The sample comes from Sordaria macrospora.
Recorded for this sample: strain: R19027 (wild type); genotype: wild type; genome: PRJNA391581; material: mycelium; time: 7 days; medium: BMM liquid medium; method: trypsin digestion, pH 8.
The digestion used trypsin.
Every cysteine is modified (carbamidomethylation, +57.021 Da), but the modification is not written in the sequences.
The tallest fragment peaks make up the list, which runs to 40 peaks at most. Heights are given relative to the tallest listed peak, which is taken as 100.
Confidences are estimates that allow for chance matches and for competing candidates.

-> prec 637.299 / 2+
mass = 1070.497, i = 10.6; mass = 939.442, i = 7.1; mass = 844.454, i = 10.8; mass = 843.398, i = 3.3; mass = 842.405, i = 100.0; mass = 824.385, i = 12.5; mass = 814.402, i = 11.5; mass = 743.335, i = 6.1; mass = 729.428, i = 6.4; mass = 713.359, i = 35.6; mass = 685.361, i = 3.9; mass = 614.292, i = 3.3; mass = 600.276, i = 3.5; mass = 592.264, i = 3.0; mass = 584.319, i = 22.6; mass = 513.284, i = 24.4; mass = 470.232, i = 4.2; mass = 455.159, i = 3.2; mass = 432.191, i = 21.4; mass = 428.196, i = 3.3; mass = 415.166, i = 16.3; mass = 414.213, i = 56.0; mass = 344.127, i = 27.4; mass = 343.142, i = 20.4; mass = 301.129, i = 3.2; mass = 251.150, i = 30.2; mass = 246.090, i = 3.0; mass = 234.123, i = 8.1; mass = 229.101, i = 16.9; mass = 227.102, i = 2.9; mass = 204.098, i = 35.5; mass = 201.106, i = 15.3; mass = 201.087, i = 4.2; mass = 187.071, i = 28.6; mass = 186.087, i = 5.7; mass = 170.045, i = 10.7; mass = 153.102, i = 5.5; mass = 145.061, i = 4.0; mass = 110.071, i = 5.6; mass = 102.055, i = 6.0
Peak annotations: imm. E = 102.055; imm. H = 110.071; y2-18 = 186.087; y2-17 = 187.071; int(AE) = 201.087; int(PM-28) = 201.106; y2 = 204.098; int(EP) = 227.102; int(PM) = 229.101; int(MN) = 246.090; b2 = 251.150; int(HY) = 301.129; int(PMN) = 343.142; b3 = 414.213; y4-17 = 415.166; y4 = 432.191; b8^2+ = 470.232; b4 = 513.284; b5 = 584.319; b6 = 713.359; b7 = 842.405; b9 = 1070.497
Interpretation: LHYVAEEPMNA (almost certain, 99%)
PTMs: none
Share of listed intensity explained: 78%
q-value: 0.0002
Protein match: Peptidase M20 dimerisation domain-containing protein (SMACR_06937, A0A8S8ZS56)
Position in protein: 523-533
Neutral mass: 1272.583 Da
Specificity: one end was not made by the enzyme
Residues whose order the peaks leave open: L1-H2, N10-A11